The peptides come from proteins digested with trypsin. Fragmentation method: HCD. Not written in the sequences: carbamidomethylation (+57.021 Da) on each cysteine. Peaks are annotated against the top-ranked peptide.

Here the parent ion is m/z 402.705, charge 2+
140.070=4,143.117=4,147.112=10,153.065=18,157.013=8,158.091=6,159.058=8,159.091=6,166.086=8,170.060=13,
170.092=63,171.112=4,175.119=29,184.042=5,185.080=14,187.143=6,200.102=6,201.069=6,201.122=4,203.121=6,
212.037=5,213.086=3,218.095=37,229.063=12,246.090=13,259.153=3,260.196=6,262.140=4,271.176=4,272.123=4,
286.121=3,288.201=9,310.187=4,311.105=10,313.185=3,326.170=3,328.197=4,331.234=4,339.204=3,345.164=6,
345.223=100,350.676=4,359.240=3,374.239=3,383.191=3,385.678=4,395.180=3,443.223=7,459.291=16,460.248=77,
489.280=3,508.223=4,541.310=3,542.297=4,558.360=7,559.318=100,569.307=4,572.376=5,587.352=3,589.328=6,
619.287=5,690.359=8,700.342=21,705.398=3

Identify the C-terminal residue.
Arginine (R)

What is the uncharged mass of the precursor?
Evaluating 2 × (m/z − 1.00728) gives 803.395 Da.

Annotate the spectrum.
175.119,y1 +R
288.201,y2 +I
345.223,y3 +G
460.248,y4 +D
559.318,y5 +V
690.359,y6 +M
246.090,b2 +NM
158.091,y1-NH3
271.176,y2-NH3
328.197,y3-NH3
443.223,y4-NH3
541.310,y5-H2O
542.297,y5-NH3
229.063,b2-NH3
218.095,a2
143.117,int(GI-CO)
171.112,int(GI)
272.123,int(VDG)

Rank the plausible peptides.
#1 NMVDGIR - confident, 99%

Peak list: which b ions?
b2.

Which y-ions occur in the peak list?
y1, y2, y3, y4, y5 and y6.